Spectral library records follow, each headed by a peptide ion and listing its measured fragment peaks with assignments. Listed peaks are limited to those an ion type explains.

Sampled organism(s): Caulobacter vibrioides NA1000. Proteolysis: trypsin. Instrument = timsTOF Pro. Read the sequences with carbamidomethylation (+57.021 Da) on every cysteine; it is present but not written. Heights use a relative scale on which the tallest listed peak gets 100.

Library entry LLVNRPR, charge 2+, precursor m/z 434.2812
mz 867.552 abund 100.0 <parent>
mz 754.468 abund 19.7 <y_6>
mz 737.438 abund 16.3 <y_6-NH3>
mz 693.433 abund 4.0 <b_6>
mz 641.382 abund 22.9 <y_5>
mz 624.358 abund 38.1 <y_5-NH3>
mz 596.389 abund 1.8 <b_5>
mz 542.314 abund 9.5 <y_4>
mz 525.288 abund 23.0 <y_4-NH3>
mz 428.267 abund 1.4 <y_3>
mz 411.245 abund 2.4 <y_3-NH3>
mz 370.220 abund 2.9 <VNR internal>
mz 326.241 abund 1.1 <b_3>
mz 272.171 abund 5.2 <y_2>
mz 271.151 abund 1.2 <NR internal>
mz 255.143 abund 2.2 <y_2-NH3>
mz 227.173 abund 3.1 <b_2>
Match confidence: near certain, 99%

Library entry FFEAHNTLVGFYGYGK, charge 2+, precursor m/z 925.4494
mz 1849.891 abund 100.0 <parent>
mz 1426.713 abund 3.2 <y_13>
mz 1104.575 abund 1.3 <y_10>
mz 1059.535 abund 3.1 <b_9>
mz 960.454 abund 2.4 <b_8>
mz 890.445 abund 3.9 <y_8>
mz 847.376 abund 2.3 <b_7>
mz 791.368 abund 2.0 <y_7>
mz 746.325 abund 2.6 <b_6>
mz 734.342 abund 1.3 <y_6>
mz 678.336 abund 1.4 <y_12²⁺>
mz 632.280 abund 2.4 <b_5>
mz 604.286 abund 1.9 <a_5>
mz 587.284 abund 3.6 <y_5>
mz 424.217 abund 2.4 <y_4>
mz 367.195 abund 2.2 <y_3>
mz 204.133 abund 1.8 <y_2>
Match confidence: near certain, 99%

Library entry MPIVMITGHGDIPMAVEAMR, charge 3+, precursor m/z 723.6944
mz 2169.069 abund 100.0 <parent>
mz 2038.027 abund 40.6 <y_19>
mz 1940.978 abund 17.9 <y_18>
mz 1827.886 abund 35.6 <y_17>
mz 1728.821 abund 30.1 <y_16>
mz 1597.783 abund 12.8 <y_15>
mz 1484.690 abund 6.1 <y_14>
mz 1326.628 abund 4.5 <y_12>
mz 1265.629 abund 25.7 <b_12>
mz 1237.644 abund 10.7 <a_12>
mz 1189.571 abund 5.3 <y_11>
mz 1017.516 abund 3.8 <y_9>
mz 904.435 abund 78.0 <y_8>
mz 864.922 abund 8.1 <y_16²⁺>
mz 856.413 abund 2.0 <y_16-NH3²⁺>
mz 807.390 abund 7.3 <y_7>
mz 692.330 abund 3.9 <y_13²⁺>
mz 681.839 abund 3.8 <b_13²⁺>
mz 680.010 abund 8.5 <y_19³⁺>
mz 676.344 abund 8.9 <y_6>
mz 605.311 abund 10.7 <y_5>
mz 576.780 abund 11.9 <b_11²⁺>
mz 572.296 abund 2.5 <b_5>
mz 554.339 abund 3.1 <PIVMI internal>
mz 506.241 abund 5.8 <y_4>
mz 441.252 abund 12.5 <b_4>
mz 413.258 abund 5.0 <a_4>
mz 342.185 abund 17.7 <b_3>
mz 314.186 abund 2.3 <a_3>
mz 310.211 abund 3.3 <PIV internal>
Match confidence: near certain, 99%